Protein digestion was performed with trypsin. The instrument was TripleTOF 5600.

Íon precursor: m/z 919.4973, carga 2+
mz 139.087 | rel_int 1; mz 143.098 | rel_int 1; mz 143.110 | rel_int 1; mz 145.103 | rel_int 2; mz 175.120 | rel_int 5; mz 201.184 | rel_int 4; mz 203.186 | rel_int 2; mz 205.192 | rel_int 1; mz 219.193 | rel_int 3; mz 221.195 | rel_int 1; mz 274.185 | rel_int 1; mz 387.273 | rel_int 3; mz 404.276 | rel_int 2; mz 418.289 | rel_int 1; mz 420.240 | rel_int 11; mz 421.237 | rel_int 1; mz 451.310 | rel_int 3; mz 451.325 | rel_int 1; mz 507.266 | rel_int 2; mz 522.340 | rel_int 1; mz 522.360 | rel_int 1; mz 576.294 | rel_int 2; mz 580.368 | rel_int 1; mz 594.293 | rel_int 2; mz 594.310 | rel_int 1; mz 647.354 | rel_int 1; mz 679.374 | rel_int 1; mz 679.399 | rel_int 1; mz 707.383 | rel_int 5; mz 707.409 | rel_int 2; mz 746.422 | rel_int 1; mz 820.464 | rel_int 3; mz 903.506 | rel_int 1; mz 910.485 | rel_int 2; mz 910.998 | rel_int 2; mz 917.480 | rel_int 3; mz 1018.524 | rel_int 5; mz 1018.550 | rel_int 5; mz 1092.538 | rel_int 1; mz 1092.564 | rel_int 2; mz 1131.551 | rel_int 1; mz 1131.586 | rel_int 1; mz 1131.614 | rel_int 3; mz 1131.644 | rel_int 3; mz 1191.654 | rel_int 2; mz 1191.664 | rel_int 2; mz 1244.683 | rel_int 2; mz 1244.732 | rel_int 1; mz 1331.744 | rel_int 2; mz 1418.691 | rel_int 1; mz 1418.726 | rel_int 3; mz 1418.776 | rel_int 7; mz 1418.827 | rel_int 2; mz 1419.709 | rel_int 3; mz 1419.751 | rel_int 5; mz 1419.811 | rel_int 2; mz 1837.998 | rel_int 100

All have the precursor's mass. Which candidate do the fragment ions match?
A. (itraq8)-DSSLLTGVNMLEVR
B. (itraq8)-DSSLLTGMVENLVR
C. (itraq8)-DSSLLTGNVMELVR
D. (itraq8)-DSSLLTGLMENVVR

Answer: C, (itraq8)-DSSLLTGNVMELVR. Matched b and y fragment ions: 15 for A, 14 for B, 18 for C and 13 for D.

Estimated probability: 99%
Marked peaks:
175.12  y1
274.19  y2
387.27  y3
647.35  y5
746.42  y6
917.48  y8
1018.52  y9
1131.61  y10
1244.68  y11
1331.74  y12
1418.78  y13
420.24  b1
507.27  b2
594.31  b3
707.38  b4
820.46  b5
1092.56  b8
1191.65  b9
576.29  b3-H2O
903.51  b6-H2O
910.49  p-H2O 2+
911.00  p-NH3 2+
1838.00  p